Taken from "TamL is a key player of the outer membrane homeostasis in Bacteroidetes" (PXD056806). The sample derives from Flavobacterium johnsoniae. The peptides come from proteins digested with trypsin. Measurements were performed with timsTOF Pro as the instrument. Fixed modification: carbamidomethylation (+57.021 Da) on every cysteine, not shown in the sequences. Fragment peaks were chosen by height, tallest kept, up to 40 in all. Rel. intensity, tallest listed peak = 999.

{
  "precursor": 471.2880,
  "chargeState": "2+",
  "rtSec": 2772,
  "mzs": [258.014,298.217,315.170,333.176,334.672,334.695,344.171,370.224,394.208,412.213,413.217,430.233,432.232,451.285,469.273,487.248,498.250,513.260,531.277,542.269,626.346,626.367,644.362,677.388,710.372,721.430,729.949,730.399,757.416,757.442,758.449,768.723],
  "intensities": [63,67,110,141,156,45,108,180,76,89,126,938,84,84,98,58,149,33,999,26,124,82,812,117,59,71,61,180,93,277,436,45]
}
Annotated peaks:
m/z 531.277: y5
m/z 430.233: y4
m/z 644.362: y6
m/z 757.442: y7
m/z 370.224: y7-H2O++
m/z 333.176: y3
m/z 626.346: y6-H2O
m/z 315.170: y3-H2O
m/z 412.213: y4-H2O
m/z 298.217: b3
m/z 513.260: y5-H2O
Possible peptides: {"ALLLTPEGK": "very strong"}
Theoretical neutral mass: 940.5593 Da; Intensity explained: 63%; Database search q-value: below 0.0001